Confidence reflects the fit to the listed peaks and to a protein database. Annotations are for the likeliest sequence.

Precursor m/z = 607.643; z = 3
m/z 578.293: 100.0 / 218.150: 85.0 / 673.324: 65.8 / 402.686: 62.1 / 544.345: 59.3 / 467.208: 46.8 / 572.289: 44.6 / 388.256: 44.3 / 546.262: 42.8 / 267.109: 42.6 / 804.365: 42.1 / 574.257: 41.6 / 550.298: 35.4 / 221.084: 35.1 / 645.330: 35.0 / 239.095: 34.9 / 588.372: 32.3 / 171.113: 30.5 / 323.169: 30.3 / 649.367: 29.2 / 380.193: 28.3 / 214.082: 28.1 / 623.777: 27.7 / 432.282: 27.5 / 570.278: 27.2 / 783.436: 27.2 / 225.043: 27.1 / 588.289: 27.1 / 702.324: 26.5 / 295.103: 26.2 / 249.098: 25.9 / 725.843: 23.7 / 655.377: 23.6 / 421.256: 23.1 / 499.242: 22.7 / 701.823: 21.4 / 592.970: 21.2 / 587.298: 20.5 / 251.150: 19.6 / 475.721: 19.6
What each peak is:
y2+ +AK: 218.150
y4+ +TI: 432.282
b2+ +VA: 171.113
b4+ +IH: 421.256
b5+ +E(al): 574.257
b6+ +V: 673.324
b7+ +M: 804.365
b7++: 402.686
b8++ +E: 467.208
a5+: 546.262
a6+: 645.330
Suggested sequence: VAIHEVMEQQTVTIAK plus an aluminium ion in place of three protons (+23.958 Da), site not determined
P(correct): 0.90
Lower-ranked matches: nothing close
Source protein: DNA replication licensing factor MCM3 (MCM3, P24279)
Protein positions: 484-499

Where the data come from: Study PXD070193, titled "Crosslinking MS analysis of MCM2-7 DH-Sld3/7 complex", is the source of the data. The sample analysed here came from Saccharomyces cerevisiae. Conditions of this sample: run type: fraction series; material: purified MCM2-7 double hexamer-Sld3/Sld7 protein complex; treatment: BS3 crosslinking; dose: 5 mM BS3; extract: tryptic peptides, size exclusion enriched crosslinked peptides; fraction: SEC fraction 9. The enzyme used for digestion was trypsin. Instrument used: Orbitrap Fusion Lumos.